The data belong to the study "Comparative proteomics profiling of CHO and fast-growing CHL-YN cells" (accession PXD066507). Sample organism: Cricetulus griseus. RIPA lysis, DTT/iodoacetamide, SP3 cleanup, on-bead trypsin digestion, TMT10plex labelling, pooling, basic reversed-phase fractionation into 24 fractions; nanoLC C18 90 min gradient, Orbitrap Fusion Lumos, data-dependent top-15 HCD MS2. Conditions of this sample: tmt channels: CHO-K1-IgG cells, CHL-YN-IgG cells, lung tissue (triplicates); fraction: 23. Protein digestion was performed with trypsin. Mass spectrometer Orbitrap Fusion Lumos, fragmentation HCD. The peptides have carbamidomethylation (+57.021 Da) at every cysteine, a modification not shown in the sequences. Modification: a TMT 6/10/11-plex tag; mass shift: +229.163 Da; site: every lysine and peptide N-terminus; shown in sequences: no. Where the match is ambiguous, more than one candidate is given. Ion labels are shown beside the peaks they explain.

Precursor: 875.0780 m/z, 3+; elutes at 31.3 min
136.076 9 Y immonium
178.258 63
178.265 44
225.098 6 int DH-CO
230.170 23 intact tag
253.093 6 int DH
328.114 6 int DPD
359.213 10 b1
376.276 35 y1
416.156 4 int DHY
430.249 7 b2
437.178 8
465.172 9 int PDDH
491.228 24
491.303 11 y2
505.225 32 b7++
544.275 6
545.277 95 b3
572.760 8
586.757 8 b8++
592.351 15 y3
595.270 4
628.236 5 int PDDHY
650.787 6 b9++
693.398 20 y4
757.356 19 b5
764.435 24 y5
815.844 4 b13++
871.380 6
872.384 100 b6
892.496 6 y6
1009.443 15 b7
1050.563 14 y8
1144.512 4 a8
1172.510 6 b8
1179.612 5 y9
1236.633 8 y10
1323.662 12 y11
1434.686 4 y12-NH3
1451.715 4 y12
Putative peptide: EADPDDHYQSGEGTQATTDK, 0.99
Molecular formula: C103[13C]8H169N27[15N]2O44
Precursor mass error: +1.3 ppm
Bonds covered: 18 of 19
Neutral mass: 2622.212 Da
Order not fixed by the main ion series: P4-D5